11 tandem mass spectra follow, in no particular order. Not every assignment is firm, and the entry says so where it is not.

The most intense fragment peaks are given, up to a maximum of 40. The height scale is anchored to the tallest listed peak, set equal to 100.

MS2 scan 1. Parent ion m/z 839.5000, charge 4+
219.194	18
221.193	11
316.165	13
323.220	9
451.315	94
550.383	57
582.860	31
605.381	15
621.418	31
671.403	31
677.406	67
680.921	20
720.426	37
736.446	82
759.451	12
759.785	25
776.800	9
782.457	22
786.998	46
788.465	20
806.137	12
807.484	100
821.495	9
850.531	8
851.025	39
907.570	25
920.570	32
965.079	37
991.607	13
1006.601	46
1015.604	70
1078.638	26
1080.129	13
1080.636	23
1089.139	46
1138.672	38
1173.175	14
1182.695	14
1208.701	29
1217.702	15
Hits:
1) [iTRAQ8plex]-LQGEK[iTRAQ8plex]PVLVQLDTFVSAIADAVK[iTRAQ8plex] picked at isotope +1, very high
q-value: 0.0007; Protein match: Secreted protein (PHATRDRAFT_34157, B7FUW4); Taxon: Phaeodactylum tricornutum
Fragment matches:
451.315 y1
550.383 y2
582.860 b5(2+)
621.418 y3
680.921 b7(2+)
736.446 y4
786.998 b9(2+)
807.484 y5
851.025 b10(2+)
907.570 b11(2+)
920.570 y6
965.079 b12(2+)
991.607 y7
1006.601 b13-18(2+)
1015.604 b13(2+)
1078.638 y8
1080.129 b14-18(2+)
1080.636 b14-17(2+)
1089.139 b14(2+)
1138.672 b15(2+)
1173.175 b16-18(2+)
1208.701 b17-18(2+)
1217.702 b17(2+)

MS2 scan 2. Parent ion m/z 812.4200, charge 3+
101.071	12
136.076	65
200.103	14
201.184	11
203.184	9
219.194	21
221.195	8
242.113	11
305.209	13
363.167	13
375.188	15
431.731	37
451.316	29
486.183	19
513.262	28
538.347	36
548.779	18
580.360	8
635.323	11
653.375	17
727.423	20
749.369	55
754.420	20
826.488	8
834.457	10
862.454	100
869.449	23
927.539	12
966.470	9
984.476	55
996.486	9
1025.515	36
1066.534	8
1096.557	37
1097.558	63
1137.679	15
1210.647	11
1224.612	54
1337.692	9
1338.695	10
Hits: no reliable match

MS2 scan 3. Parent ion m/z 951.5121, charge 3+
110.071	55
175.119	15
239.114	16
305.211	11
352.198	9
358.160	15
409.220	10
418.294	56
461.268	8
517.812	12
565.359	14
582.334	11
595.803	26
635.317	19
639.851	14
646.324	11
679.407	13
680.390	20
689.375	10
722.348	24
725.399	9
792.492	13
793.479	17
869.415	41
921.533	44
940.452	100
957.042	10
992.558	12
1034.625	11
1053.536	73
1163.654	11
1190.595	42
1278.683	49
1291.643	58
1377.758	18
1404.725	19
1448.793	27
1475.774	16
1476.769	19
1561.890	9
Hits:
1) [iTRAQ8plex]-IFNIQ[Deamidated]LEDVAITHLAFSPEYAR, moderate
2) [iTRAQ8plex]-IFN[Deamidated]IQLEDVAITHLAFSPEYAR, very low
The fragments leave the site open.
Protein match: Prohibitin (PHATRDRAFT_12799, B7G0J8); Taxon: Phaeodactylum tricornutum
Fragment matches (top candidate):
110.071 imm(H)
175.119 y1
239.114 int. TH
305.211 cleaved tag
352.198 int. ITH
358.160 int. LED
409.220 y3
418.294 b1
565.359 b2
595.803 y10(2+)
635.317 y5
646.324 y11(2+)
679.407 b3
722.348 y6
792.492 b4
869.415 y7
921.533 b5
940.452 y8
957.042 b14(2+)
992.558 b15(2+)
1034.625 b6
1053.536 y9
1163.654 b7
1190.595 y10
1278.683 b8
1291.643 y11
1377.758 b9
1404.725 y12
1448.793 b10
1475.774 y13
1476.769 y13 iso1
1561.890 b11

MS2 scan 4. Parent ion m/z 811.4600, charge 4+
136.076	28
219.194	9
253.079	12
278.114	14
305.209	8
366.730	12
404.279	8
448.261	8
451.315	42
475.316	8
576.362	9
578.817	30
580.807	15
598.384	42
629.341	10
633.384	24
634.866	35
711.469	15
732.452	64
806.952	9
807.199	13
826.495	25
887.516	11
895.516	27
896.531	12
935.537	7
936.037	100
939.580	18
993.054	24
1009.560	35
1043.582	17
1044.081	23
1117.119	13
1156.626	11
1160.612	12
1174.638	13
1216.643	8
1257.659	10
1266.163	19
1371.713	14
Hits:
1) [iTRAQ8plex]-GLTGVYNFTNPGVISHNQVLDLFK[iTRAQ8plex] picked at isotope +1, very high
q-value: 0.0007; Protein match: RmlD-like substrate binding domain-containing protein (PHATRDRAFT_23281, B7GAV2); Taxon: Phaeodactylum tricornutum
Fragment matches:
136.076 imm(Y)
278.114 int. YN
305.209 cleaved tag
451.315 y1
475.316 b2
576.362 b3
598.384 y2
633.384 b4
711.469 y3
732.452 b5
806.952 p-17(4+)
807.199 p-17(4+) iso1
826.495 y4
887.516 y13(2+)
895.516 b6
936.037 y14(2+)
939.580 y5
993.054 y15(2+)
1009.560 b7
1043.582 y16(2+)
1044.081 y16(2+) iso1
1117.119 y17(2+)
1156.626 b8
1257.659 b9
1266.163 b21(2+)
1371.713 b10

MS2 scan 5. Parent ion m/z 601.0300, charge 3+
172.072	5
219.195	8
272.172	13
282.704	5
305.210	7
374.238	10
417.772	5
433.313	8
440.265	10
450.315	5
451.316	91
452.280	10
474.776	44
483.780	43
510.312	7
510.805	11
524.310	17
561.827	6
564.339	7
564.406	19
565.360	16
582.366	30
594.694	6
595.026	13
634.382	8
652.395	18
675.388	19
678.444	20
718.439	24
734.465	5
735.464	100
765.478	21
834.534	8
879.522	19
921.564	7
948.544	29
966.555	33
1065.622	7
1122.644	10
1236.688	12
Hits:
1) [iTRAQ8plex]-FLSLNSVGNIK[iTRAQ8plex] picked at isotope +1, very high
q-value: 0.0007; Protein match: Histidine--tRNA ligase, cytoplasmic (PTTT1_LOCUS33023, A0A8J9T006); Taxon: Phaeodactylum tricornutum
Fragment matches:
172.072 int. GN
282.704 y2(2+)
305.210 cleaved tag
417.772 y5(2+)
451.316 y1
452.280 b1
564.406 y2
565.360 b2
594.694 p-18(3+)
595.026 p-17(3+)
634.382 b3-18
652.395 b3
678.444 y3
718.439 y4-17
735.464 y4
765.478 b4
834.534 y5
879.522 b5
921.564 y6
948.544 b6-18
966.555 b6
1065.622 b7
1122.644 b8
1236.688 b9

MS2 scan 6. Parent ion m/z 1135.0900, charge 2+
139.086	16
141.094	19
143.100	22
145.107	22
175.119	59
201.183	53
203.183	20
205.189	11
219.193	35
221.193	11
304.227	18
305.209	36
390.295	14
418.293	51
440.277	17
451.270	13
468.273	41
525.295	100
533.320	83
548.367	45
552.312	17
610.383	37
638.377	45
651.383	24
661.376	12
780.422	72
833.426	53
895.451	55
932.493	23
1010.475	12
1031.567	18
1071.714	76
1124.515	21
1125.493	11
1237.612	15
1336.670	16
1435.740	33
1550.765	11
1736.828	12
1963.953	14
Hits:
1) [iTRAQ8plex]-LDQGDVVLNDDEVTYLR picked at isotope +1, very high
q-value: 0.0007; Protein match: Small ribosomal subunit protein mS29 (PTTT1_LOCUS7219, A0A8J9WZL6); Taxon: Phaeodactylum tricornutum
Fragment matches:
175.119 y1
305.209 cleaved tag
390.295 a1
418.293 b1
451.270 y3
533.320 b2
552.312 y4
651.383 y5
661.376 b3
780.422 y6
833.426 b5
895.451 y7
932.493 b6
1010.475 y8
1031.567 b7
1124.515 y9
1237.612 y10
1336.670 y11
1435.740 y12
1550.765 y13
1963.953 b15-17

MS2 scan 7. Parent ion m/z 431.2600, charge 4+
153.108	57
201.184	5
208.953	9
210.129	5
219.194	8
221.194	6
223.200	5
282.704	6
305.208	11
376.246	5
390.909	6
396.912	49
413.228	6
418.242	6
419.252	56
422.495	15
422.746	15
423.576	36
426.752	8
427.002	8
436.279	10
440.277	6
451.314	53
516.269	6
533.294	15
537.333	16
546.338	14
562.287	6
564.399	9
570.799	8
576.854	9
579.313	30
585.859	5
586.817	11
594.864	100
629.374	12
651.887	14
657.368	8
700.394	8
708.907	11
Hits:
1) [iTRAQ8plex]-NNPERLELK[iTRAQ8plex] picked at isotope +1, very high
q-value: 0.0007; Protein match: Large ribosomal subunit protein bL33c (rpl33, A0T0D5); Taxon: Phaeodactylum tricornutum
Fragment matches:
282.704 y2(2+)
396.912 y7(3+)
419.252 b1
426.752 p-17(4+)
427.002 p-17(4+) iso1
451.314 y1
516.269 b2-17
533.294 b2
537.333 y6-18(2+)
546.338 y6(2+)
564.399 y2
570.799 b7-17(2+)
579.313 b7(2+)
585.859 y7-18(2+)
594.864 y7(2+)
651.887 y8(2+)

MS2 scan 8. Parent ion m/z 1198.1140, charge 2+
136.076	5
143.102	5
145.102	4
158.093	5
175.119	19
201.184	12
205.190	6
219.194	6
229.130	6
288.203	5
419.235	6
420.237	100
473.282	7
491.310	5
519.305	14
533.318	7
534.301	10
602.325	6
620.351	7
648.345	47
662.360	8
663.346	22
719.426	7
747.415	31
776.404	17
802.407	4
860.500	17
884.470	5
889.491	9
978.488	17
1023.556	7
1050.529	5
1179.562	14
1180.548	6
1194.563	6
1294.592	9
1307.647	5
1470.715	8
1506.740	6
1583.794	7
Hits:
1) [iTRAQ8plex]-DLQ[Deamidated]NLLVDETFAEEINAR, high
2) [iTRAQ8plex]-DLQN[Deamidated]LLVDETFAEEINAR, very low
The fragments leave the site open.
Precursor mass error: -3.6 ppm; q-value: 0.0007; Protein match: 6-phosphogluconate dehydrogenase, decarboxylating (PTTT1_LOCUS53781, A0A8J9TGI3); Taxon: Phaeodactylum tricornutum
Fragment matches (top candidate):
158.093 y1-17
175.119 y1
229.130 y2-17
420.237 b1
473.282 y4
533.318 b2
602.325 y5
662.360 b3
776.404 b4
802.407 y7
889.491 b5
1050.529 y9
1179.562 y10
1294.592 y11
1506.740 y13

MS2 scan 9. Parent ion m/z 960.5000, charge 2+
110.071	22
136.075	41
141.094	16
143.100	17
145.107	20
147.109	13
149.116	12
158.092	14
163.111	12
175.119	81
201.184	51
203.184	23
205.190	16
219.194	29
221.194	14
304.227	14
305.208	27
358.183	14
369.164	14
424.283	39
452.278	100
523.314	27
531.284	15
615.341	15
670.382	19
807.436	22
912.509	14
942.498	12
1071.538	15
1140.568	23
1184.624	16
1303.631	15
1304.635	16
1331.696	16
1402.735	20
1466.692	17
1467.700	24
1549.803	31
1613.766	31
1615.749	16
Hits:
1) [iTRAQ8plex]-FYYGFEYLGIGER picked at isotope +2, very high
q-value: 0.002; Protein match: Dynein heavy chain, cytoplasmic (DHC1, B7GDZ2); Taxon: Phaeodactylum tricornutum
Fragment matches:
136.075 imm(Y)
158.092 y1-17
175.119 y1
424.283 a1
452.278 b1
531.284 y5
615.341 b2
807.436 y7
1140.568 y10
1303.631 y11
1304.635 y11 iso1
1466.692 y12
1467.700 y12 iso1

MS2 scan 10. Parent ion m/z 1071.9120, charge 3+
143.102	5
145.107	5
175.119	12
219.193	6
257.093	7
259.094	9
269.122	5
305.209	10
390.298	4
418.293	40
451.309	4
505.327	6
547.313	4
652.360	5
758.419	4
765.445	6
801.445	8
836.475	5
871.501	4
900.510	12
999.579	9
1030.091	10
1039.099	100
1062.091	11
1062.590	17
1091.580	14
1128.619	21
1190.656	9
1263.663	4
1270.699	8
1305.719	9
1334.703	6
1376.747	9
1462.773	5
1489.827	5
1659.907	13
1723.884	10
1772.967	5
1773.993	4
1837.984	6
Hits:
1) [iTRAQ8plex]-YSFVVVEPNGIQLQAVM[Oxidation]DLLESATIR picked at isotope +1, low
2) [iTRAQ8plex]-YSFVVVEPN[Deamidated]GIQLQAVM[Oxidation]DLLESATIR, very low
Deamidation and a 13C precursor both add about 1 Da.
Protein match: Enoyl reductase (ER) domain-containing protein (PTTT1_LOCUS24435, A0A8J9S7J4); Taxon: Phaeodactylum tricornutum
Fragment matches (top candidate):
175.119 y1
547.313 y5
801.445 b4
900.510 b5
999.579 b6
1128.619 b7
1263.663 y11
1270.699 y12-64
1334.703 y12
1462.773 y13

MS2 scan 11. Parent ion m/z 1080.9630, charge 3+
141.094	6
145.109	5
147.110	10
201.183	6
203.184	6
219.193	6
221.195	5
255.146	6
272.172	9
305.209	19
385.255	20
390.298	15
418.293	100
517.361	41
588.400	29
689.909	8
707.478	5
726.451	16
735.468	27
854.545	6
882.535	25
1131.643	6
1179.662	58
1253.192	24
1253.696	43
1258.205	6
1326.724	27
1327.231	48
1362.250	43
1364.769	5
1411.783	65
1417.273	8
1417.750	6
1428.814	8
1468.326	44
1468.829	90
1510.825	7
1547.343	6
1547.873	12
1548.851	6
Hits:
1) [iTRAQ8plex]-IVAFFPTANLVAFYASLLRDVLEIPR picked at isotope +1, high
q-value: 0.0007; Protein match: ATP-dependent RNA helicase (PHATRDRAFT_16073, B7GBF9); Taxon: Phaeodactylum tricornutum
Fragment matches:
255.146 y2-17
272.172 y2
305.209 cleaved tag
385.255 y3
390.298 a1
418.293 b1
517.361 b2
588.400 b3
707.478 a4
726.451 y6
735.468 b4
854.545 a5
882.535 b5
1179.662 y21(2+)
1253.192 y22(2+)
1253.696 y22(2+) iso1
1326.724 y23(2+)
1327.231 y23(2+) iso1
1362.250 y24(2+)
1364.769 y12-17
1411.783 y25(2+)

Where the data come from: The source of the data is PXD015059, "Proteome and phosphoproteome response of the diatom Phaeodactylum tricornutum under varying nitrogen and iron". The sample is from Phaeodactylum tricornutum. Cleavage enzyme: trypsin. Which instrument? LTQ Orbitrap Velos.